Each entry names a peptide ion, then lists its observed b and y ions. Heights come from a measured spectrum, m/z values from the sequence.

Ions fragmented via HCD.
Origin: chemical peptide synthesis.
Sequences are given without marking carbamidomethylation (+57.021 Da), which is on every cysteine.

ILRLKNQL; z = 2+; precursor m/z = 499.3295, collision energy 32
132.102; 15 (y1) / 227.175; 17 (b2) /
260.160; 11 (y2) / 312.731; 4 (b5^2) /
369.753; 38 (b6^2) / 374.203; 9 (y3) /
383.277; 45 (b3) / 386.245; 4 (y6^2) /
433.782; 32 (b7^2) / 442.787; 100 (y7^2) /
496.361; 23 (b4) / 502.298; 6 (y4) /
615.382; 6 (y5) / 624.456; 98 (b5) /
738.498; 62 (b6) / 771.484; 43 (y6) /
866.557; 6 (b7) / 884.568; 38 (y7)

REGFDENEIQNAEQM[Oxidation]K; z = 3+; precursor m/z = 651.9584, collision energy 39
147.113; 8 (y1) / 286.151; 8 (b2) /
294.148; 21 (y2) / 303.138; 1 (b5^2) /
343.172; 7 (b3) / 422.207; 6 (y3) /
489.202; 7 (b8^2) / 490.241; 20 (b4) /
551.249; 9 (y4) / 605.268; 100 (b5) /
622.286; 11 (y5) / 734.310; 45 (b6) /
736.329; 14 (y6) / 848.353; 56 (b7) /
864.388; 7 (y7) / 977.396; 73 (b8) /
1090.480; 7 (b9) / 1218.539; 3 (b10)

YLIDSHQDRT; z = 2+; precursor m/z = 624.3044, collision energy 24
120.066; 10 (y1) / 276.167; 14 (y2) /
277.155; 81 (b2) / 372.175; 11 (y6^2) /
390.239; 8 (b3) / 391.194; 6 (y3) /
429.689; 14 (y7^2) / 486.231; 100 (y8^2) /
486.725; 26 (b8^2) / 505.266; 11 (b4) /
519.252; 17 (y4) / 542.773; 52 (y9^2) /
564.775; 23 (b9^2) / 656.311; 17 (y5) /
729.357; 8 (b6) / 743.343; 35 (y6) /
858.370; 77 (y7) / 971.454; 63 (y8) /
972.442; 29 (b8)

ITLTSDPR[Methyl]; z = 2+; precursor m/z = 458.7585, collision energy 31
189.135; 4 (y1) / 215.139; 20 (b2) /
286.187; 100 (y2) / 488.246; 5 (y4) /
589.294; 15 (y5) / 702.378; 19 (y6) /
803.426; 10 (y7)

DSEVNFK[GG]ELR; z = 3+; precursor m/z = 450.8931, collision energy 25
175.119; 24 (y1) / 203.066; 41 (b2) /
288.203; 36 (y2) / 330.195; 17 (y4^2) /
332.109; 20 (b3) / 403.730; 54 (y5^2) /
417.246; 100 (y3) / 460.751; 61 (y6^2) /
510.285; 63 (y7^2) / 574.807; 26 (y8^2) /
618.323; 32 (y9^2) / 659.383; 43 (y4) /
692.289; 7 (b6) / 806.452; 30 (y5) /
920.495; 35 (y6)

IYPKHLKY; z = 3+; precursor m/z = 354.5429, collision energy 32
182.081; 85 (y1) / 277.155; 6 (b2) /
280.663; 10 (y4^2) / 310.176; 91 (y2) /
344.711; 10 (y5^2) / 393.237; 100 (y6^2) /
423.260; 28 (y3) / 474.769; 9 (y7^2) /
560.319; 82 (y4) / 639.361; 16 (b5) /
688.414; 57 (y5) / 785.467; 33 (y6)

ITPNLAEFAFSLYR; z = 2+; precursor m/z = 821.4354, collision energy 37
175.119; 31 (y1) / 215.139; 14 (b2) /
338.182; 12 (y2) / 426.235; 7 (b4) /
451.266; 9 (y3) / 538.298; 23 (y4) /
685.367; 32 (y5) / 714.370; 2 (y12^2) /
739.398; 2 (b7) / 756.404; 47 (y6) /
886.467; 3 (b8) / 903.472; 79 (y7) /
1032.515; 77 (y8) / 1103.552; 100 (y9) /
1104.572; 44 (b10) / 1216.636; 42 (y10) /
1330.679; 27 (y11) / 1427.732; 27 (y12)

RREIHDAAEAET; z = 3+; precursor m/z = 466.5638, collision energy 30
120.066; 44 (y1) / 249.108; 2 (y2) /
313.210; 2 (b2) / 346.701; 2 (b5^2) /
404.215; 37 (b6^2) / 439.733; 10 (b7^2) /
475.252; 18 (b8^2) / 539.773; 100 (b9^2) /
575.292; 70 (b10^2) / 639.813; 78 (b11^2)

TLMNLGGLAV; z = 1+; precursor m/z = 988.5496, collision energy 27
189.123; 4 (y2) / 215.139; 15 (b2) /
346.180; 9 (b3) / 416.250; 9 (y5) /
460.222; 47 (b4) / 529.334; 34 (y6) /
573.307; 99 (b5) / 630.328; 23 (b6) /
643.377; 28 (y7) / 687.349; 45 (b7) /
774.418; 20 (y8) / 800.433; 100 (b8) /
871.471; 85 (b9)